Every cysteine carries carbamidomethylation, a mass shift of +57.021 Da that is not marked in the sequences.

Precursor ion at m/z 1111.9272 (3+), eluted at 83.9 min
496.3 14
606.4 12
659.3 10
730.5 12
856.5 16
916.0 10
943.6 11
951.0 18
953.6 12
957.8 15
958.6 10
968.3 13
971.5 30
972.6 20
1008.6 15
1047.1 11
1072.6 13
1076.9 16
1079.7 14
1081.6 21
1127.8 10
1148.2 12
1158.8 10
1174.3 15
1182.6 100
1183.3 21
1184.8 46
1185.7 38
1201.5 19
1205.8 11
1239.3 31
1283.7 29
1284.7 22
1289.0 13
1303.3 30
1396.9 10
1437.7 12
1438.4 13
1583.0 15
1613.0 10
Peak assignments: b5 = 496.3 | y5 = 606.4 | b6 = 659.3 | b7 = 730.5 | y7 = 856.5 | a9 = 943.6 | b9-18 = 953.6 | y8 = 957.8 | y8 iso1 = 958.6 | b9 = 971.5 | b9 iso1 = 972.6 | y10 = 1127.8 | y22^2 = 1182.6 | y11 = 1184.8 | y11 iso1 = 1185.7 | y12 = 1283.7 | y12 iso1 = 1284.7 | y13 = 1396.9
Peptide: [-17.0265]-QGLVDYAKLPSLDQLQGQLVGGLTHLMAQTR
Match confidence: fairly high
Molecular formula: C147H241N41O45S | Calculated monoisotopic mass: 3332.7551 Da | Error: +1.4 ppm | Share of listed intensity explained: 55% | Bond coverage: 11 of 30 | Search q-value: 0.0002 | From protein: Large ribosomal subunit protein uL10m (Mrpl10, Q3TBW2) | Order not shown by the fragments: Q1-D5, K8-L9, P10-Q18, G22-L23, H25-L26, M27-R31

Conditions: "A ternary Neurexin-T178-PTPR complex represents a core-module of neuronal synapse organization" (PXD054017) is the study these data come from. Organisms in this study: Mus musculus and Rattus norvegicus. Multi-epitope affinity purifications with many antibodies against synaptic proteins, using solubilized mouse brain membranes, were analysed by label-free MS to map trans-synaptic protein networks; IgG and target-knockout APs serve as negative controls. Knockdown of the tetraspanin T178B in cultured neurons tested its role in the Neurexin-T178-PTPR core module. Conditions of this sample: material: brain membrane fraction; treatment: affinity purification with anti-GBRG2; method: Orbitrap Elite, CID top10. Proteins were digested with trypsin. MS/MS fragmentation: CID. Fragment masses are of low resolution, good to about 0.5 m/z.